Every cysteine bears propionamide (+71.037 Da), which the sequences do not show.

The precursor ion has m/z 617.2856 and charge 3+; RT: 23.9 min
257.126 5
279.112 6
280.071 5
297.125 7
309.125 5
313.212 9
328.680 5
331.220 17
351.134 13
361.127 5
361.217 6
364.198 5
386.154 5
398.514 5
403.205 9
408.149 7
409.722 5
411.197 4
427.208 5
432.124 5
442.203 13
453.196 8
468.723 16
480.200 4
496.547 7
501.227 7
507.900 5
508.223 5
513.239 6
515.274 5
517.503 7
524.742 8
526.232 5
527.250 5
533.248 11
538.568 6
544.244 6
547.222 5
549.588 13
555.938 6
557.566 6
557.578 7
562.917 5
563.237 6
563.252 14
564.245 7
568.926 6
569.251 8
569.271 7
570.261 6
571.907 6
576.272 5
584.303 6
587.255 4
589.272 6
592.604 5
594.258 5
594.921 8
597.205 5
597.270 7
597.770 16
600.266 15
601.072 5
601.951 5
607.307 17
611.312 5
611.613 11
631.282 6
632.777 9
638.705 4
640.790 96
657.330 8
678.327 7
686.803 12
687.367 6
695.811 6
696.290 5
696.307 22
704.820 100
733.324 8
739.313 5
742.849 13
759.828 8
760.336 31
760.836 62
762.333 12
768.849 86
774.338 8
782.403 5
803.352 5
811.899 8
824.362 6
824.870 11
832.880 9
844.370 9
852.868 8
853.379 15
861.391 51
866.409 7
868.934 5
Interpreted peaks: 257.126: internal QQ; 297.125: b4-NH3; 313.212: y2-H2O; 328.680: y5-H2O++; 331.220: y2; 403.205: y6++; 442.203: b5; 468.723: y7++; 533.248: y8++; 570.261: b6; 597.270: y9++; 611.613: p-NH3+++; 640.790: y10++; 657.330: y5-NH3; 695.811: y11-H2O++; 696.307: y11-NH3++; 704.820: y11++; 760.336: y12-NH3++; 768.849: y12++; 824.362: y13-NH3++; 832.880: y13++; 852.868: y14-NH3++; 861.391: y14++
Top candidate: GAGQQQSQEMMEVDRR - very high
Monoisotopic mass: 1848.8207 Da; Error: +7.7 ppm; Explained intensity: 47%; Bond coverage: 10 of 15; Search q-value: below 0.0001; Species: Homo sapiens; Stretches of unproven order: G1-A2, M11-D14

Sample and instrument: The sample analysed here came from Homo sapiens. Experimental condition: material: cerebral cortex; clinical group: Alzheimer disease; extract: sarkosyl-insoluble fraction. Protease used: trypsin. These spectra were measured on timsTOF Pro.